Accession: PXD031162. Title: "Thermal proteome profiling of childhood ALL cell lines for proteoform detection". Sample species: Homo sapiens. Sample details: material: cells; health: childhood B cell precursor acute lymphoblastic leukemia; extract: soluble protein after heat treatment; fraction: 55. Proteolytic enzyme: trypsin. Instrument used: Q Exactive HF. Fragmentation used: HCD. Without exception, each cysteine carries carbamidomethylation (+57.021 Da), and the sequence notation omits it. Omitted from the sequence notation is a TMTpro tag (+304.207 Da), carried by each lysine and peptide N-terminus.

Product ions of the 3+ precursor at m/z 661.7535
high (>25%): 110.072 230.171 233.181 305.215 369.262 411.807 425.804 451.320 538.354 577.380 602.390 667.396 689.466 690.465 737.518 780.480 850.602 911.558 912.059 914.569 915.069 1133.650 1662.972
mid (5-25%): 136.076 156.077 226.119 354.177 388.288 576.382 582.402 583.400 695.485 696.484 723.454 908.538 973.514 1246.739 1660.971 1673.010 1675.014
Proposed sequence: KIPQQLESK (0.99)
Chemical formula: C71[13C]21H158N16[15N]6O24
Matched intensity: 47%
Backbone bonds with an ion: 7 of 8
Source protein: Eukaryotic translation initiation factor 5B (EIF5B, O60841)
Protein's organism: Homo sapiens
Order taken from the database: P3-Q4
Fragment annotation: PQ internal (226.119) | tag ion (305.215) | PQQ internal (354.177) | b1²⁺ (369.262) | b2²⁺ (425.804) | y1 (451.320) | y2 (538.354) | b5²⁺ (602.390) | y3 (667.396) | b7²⁺ (723.454) | b1 (737.518) | y4 (780.480) | b2 (850.602) | y5 (908.538) | y7 (1133.650) | y8 (1246.739)